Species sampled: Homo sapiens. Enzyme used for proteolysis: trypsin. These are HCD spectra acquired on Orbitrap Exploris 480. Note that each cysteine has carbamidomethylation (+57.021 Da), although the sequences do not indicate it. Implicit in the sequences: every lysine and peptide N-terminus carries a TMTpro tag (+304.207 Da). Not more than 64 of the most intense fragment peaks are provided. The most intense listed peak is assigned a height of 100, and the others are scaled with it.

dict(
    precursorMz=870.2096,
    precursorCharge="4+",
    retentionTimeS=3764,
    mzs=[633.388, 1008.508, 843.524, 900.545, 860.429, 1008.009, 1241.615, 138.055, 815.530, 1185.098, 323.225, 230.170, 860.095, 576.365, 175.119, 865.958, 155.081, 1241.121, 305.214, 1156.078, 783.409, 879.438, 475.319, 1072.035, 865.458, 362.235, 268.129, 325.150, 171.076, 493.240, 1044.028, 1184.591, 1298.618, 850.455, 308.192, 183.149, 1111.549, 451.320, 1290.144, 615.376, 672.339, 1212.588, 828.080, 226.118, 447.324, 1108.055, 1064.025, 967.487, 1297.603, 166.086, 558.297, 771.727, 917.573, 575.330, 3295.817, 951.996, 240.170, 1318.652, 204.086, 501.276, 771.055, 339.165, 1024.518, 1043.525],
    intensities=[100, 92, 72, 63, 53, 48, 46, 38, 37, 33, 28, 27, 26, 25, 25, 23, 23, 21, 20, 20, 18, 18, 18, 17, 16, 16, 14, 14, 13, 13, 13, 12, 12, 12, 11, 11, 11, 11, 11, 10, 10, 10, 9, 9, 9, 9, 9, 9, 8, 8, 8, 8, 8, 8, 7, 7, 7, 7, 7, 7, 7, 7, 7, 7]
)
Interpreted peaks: y1 +R = 175.119, y5 = 501.276, y6 +G = 558.297, y9 +GPA = 783.409, y11 +PS = 967.487, y12 +G = 1024.518, y13 +S = 1111.549, y15 +GE = 1297.603, y16++ +K = 865.458, y19++ +P[Oxidation]GD = 1008.009, y19+++ = 672.339, y20++ +A = 1043.525, y21++ +G = 1072.035, y23++ +PA = 1156.078, y23+++ = 771.055, y24++ +G = 1184.591, y25++ +P[Oxidation] = 1241.121, y26+++ +P = 860.095, b1 +G = 362.235, b2 +L = 475.319, b3 +T = 576.365, b4 +G = 633.388, b6 +PI = 843.524, b7 +G = 900.545, b4-H2O = 615.376, a2 = 447.324, a6 = 815.530, precursor-NH3++++ = 865.958, int GP = 155.081, int P[Oxidation]G = 171.076, int GPA = 226.118, int GPP[Oxidation] = 268.129, int GPP[Oxidation]G = 325.150, int P[Oxidation]GPA = 339.165, int PP[Oxidation]GPAG = 493.240, intact tag = 305.214, y26+++ isotope = 860.429, y19++ isotope = 1008.508, y20++ isotope = 1044.028, y24++ isotope = 1185.098, y25++ isotope = 1241.615
Proposed sequence: GLTGPIGPP[Oxidation]GPAGAP[Oxidation]GDKGESGPSGPAGPTGAR
ID confidence: 0.70
Could also be: none
Precursor neutral mass: 3476.809 Da